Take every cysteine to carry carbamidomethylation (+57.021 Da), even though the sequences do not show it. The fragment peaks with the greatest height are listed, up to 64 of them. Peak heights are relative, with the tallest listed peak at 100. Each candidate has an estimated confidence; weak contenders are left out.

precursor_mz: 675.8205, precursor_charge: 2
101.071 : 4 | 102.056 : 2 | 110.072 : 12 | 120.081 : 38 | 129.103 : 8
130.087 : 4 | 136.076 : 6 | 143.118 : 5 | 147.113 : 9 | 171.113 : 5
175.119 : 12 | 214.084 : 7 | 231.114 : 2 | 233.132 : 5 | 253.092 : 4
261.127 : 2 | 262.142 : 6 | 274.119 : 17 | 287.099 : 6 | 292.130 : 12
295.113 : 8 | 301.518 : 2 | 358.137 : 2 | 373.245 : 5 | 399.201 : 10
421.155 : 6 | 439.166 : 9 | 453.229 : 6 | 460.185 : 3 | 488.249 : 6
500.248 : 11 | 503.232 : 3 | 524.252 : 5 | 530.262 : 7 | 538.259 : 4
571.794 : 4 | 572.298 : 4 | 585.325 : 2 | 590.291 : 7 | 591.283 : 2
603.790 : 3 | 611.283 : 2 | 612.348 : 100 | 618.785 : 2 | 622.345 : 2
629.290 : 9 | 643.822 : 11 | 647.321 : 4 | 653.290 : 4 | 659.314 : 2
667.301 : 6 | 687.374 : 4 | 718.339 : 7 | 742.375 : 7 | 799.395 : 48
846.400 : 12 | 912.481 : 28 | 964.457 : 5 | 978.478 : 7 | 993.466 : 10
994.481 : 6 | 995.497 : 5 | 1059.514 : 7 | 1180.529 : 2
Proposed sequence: GSFM(ox)LGLETHDK
Probability: 0.99
Lower-ranked matches: nothing close
Calculated mass: 1349.6286 Da; Explained intensity: 52%; Residues whose order the peaks leave open: G1-F3
Peak identities: 102.056 (imm E), 110.072 (imm H), 120.081 (imm F), 129.103 (y1-H2O), 130.087 (y1-NH3), 143.118 (int. LG-CO), 147.113 (y1), 171.113 (int. LG), 233.132 (int. M(ox)L-CO), 253.092 (int. HD), 261.127 (int. M(ox)L), 262.142 (y2), 274.119 (b3-H2O), 292.130 (b3), 295.113 (int. FM(ox)), 399.201 (y3), 421.155 (b4-H2O), 439.166 (b4), 488.249 (b5-CH4SO), 500.248 (y4), 530.262 (y9²⁺), 611.283 (y5-H2O), 629.290 (y5), 643.822 (parent-CH4SO²⁺), 742.375 (y6), 799.395 (y7), 912.481 (y8), 1059.514 (y9)

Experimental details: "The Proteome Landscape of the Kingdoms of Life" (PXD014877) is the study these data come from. The sample: organism: Gallus gallus; fraction: high-pH fraction 7. Proteins were subjected to digestion with trypsin. Acquired on Q Exactive with HCD.